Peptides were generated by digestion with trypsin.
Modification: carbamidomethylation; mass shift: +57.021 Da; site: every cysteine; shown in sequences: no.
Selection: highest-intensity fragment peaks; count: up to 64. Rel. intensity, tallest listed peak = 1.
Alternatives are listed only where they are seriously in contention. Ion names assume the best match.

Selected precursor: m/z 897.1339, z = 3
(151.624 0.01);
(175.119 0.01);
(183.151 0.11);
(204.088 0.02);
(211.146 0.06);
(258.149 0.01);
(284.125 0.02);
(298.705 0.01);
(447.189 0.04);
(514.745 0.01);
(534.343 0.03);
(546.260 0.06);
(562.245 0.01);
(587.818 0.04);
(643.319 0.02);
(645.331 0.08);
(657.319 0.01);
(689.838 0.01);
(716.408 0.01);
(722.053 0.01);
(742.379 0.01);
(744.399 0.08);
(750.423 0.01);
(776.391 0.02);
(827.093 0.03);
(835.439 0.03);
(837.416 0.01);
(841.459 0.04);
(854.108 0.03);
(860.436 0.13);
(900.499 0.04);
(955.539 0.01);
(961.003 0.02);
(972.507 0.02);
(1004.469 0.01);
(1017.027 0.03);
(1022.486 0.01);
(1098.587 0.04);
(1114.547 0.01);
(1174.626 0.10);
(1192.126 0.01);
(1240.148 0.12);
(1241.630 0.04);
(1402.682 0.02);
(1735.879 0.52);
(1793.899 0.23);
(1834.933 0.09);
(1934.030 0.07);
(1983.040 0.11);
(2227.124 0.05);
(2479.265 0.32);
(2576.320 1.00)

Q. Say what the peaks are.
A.
175.119  y1
534.343  y4
835.439  y7
1174.626  y10
587.818  y10++
776.391  y13++
1735.879  y15
1834.933  y16
1934.030  y17
1017.027  y18++
1098.587  y19++
2479.265  y22
1240.148  y22++
827.093  y22+++
2576.320  y23
211.146  b2
657.319  b6
643.319  y11-H2O++
183.151  a2
284.125  internal PGE
447.189  internal PGEY
546.260  internal PGEYV
645.331  internal PGEYVV

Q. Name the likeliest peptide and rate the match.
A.
  LPPGEYVVVPSTFEPNKEGDFVLR (confidence 99%)